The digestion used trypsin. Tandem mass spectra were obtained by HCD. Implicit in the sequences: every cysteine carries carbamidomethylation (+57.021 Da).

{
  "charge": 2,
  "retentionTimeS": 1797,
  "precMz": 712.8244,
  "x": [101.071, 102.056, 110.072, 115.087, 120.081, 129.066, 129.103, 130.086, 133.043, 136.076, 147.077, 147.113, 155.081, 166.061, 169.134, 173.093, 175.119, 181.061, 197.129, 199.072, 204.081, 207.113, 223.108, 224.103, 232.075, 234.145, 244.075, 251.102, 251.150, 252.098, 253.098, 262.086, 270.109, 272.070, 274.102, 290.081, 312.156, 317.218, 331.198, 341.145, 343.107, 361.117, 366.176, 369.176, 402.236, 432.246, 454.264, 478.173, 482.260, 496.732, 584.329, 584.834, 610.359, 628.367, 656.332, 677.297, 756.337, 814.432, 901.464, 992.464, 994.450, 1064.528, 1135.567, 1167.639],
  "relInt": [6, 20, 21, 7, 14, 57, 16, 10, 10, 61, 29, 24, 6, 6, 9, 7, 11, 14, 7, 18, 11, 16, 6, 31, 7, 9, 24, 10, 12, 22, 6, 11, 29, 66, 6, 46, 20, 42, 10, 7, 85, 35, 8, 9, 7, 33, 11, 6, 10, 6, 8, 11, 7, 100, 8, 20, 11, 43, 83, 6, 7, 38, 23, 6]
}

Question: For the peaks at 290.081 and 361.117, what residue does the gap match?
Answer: The distance between the peaks is 71.036, which fits the residue mass of alanine (A), 71.037.

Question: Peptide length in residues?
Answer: 13 amino acid residues.

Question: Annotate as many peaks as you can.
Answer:
mz,ion
147.113,y1
317.218,y3
432.246,y4
628.367,y6
814.432,y8
901.464,y9
1064.528,y10
1135.567,y11
290.081,b2
361.117,b3
129.103,y1-18
130.086,y1-17
610.359,y6-18
272.070,b2-18
343.107,b3-18
102.056,a1
262.086,a2
169.134,int(PV-28)
197.129,int(PV)
204.081,int(CA-28)
223.108,int(YS-28)
232.075,int(CA)
251.102,int(YS)
274.102,int(SGE)
312.156,int(PVD)
369.176,int(PVDG)
482.260,int(PVDGL)
133.043,immonium C(cam)
136.076,immonium Y

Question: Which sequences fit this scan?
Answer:
1. ECAYSGEPVDGLK (prob. 99%)

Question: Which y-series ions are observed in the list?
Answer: y1, y3, y4, y6, y8, y9, y10 and y11.

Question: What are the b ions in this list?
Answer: b2 and b3.